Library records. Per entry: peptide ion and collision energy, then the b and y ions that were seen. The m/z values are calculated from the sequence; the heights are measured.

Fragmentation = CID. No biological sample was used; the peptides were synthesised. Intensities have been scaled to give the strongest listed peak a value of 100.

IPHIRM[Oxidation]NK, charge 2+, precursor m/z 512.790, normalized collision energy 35
147.11|1 (y(1))
211.14|2 (b(2))
261.16|1 (y(2))
282.65|1 (y(4)^2+)
309.20|1 (b(5)^2+)
339.19|17 (y(5)^2+)
348.20|9 (b(3))
407.72|100 (y(6)^2+)
408.19|27 (y(3))
439.74|8 (b(7)^2+)
456.25|51 (y(7)^2+)
461.29|5 (b(4))
564.29|5 (y(4))
617.39|3 (b(5))
677.38|73 (y(5))
764.42|1 (b(6))
814.44|12 (y(6))
878.47|9 (b(7))
911.49|2 (y(7))

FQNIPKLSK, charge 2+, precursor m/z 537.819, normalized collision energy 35
234.14|5 (y(2))
238.17|1 (y(4)^2+)
276.13|44 (b(2))
343.23|1 (y(6)^2+)
347.23|5 (y(3))
390.18|23 (b(3))
400.26|3 (y(7)^2+)
421.25|1 (b(7)^2+)
464.28|10 (y(8)^2+)
464.77|4 (b(8)^2+)
475.32|26 (y(4))
503.26|26 (b(4))
572.38|86 (y(5))
600.31|1 (b(5))
685.46|19 (y(6))
728.41|2 (b(6))
799.50|100 (y(7))
841.49|8 (b(7))
927.56|5 (y(8))
928.53|12 (b(8))

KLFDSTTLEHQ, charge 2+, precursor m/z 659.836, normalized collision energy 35
242.19|4 (b(2))
284.14|6 (y(2))
296.16|1 (b(5)^2+)
314.16|1 (y(5)^2+)
389.25|2 (b(3))
397.21|1 (b(7)^2+)
408.20|1 (y(7)^2+)
413.18|2 (y(3))
504.28|12 (b(4))
518.27|1 (b(9)^2+)
526.26|3 (y(4))
539.25|1 (y(9)^2+)
586.80|100 (b(10)^2+)
591.31|2 (b(5))
595.79|14 (y(10)^2+)
627.31|24 (y(5))
692.36|2 (b(6))
728.36|5 (y(6))
793.41|3 (b(7))
815.39|18 (y(7))
906.49|6 (b(8))
930.42|9 (y(8))
1035.54|16 (b(9))
1077.48|21 (y(9))
1172.59|23 (b(10))
1190.57|16 (y(10))